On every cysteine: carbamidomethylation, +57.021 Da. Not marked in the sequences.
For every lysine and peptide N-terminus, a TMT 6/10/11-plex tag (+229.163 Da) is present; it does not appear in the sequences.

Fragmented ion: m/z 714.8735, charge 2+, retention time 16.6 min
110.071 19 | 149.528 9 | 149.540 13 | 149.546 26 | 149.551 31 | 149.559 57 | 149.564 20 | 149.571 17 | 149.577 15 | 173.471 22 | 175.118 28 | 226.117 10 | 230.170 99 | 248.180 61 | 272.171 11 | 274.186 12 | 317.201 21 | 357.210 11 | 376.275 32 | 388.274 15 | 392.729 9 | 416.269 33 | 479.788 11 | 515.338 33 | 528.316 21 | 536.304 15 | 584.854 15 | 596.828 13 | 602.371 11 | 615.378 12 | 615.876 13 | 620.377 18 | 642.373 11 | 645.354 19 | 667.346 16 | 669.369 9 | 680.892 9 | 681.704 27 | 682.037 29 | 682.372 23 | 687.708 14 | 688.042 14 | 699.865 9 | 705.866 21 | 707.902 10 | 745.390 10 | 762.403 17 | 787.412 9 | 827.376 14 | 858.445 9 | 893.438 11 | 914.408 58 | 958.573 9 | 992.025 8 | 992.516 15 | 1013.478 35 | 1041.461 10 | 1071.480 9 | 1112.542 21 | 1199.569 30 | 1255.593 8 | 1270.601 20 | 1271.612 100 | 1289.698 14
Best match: SVVSCMCK
How sure: very high, 99%
PTMs: only the fixed ones
Monoisotopic mass: 1427.7341 Da
Precursor error: -1.1 ppm
Share of listed intensity explained: 33%
Bond coverage: 7 of 7
Source protein: ubiquitinyl hydrolase 1 (CTHT_0016620, G0S2B2)
Residues: 110-117
Organism: Chaetomium thermophilum
Precursor neutral mass: 1427.732 Da
Order not fixed by the main ion series: none
Fragment annotation: 376.275 is y1; 536.304 is y2; 667.346 is y3; 827.376 is y4; 914.408 is y5; 1013.478 is y6; 1112.542 is y7; 317.201 is b1; 416.269 is b2; 515.338 is b3; 602.371 is b4; 762.403 is b5; 893.438 is b6; 388.274 is a2; 705.866 is precursor-18(2+); 230.170 is intact tag

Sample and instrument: Source species: Thermochaetoides thermophila. Sample conditions: strain: CGMCC 3.17990; material: mycelium; medium: CCM medium; time: 3 days growth; temperature: 30, 50 and 55 °C mixed in one TMT set; fraction: 1. Proteolysis was carried out with trypsin. Instrument: Q Exactive Plus; fragmentation: HCD.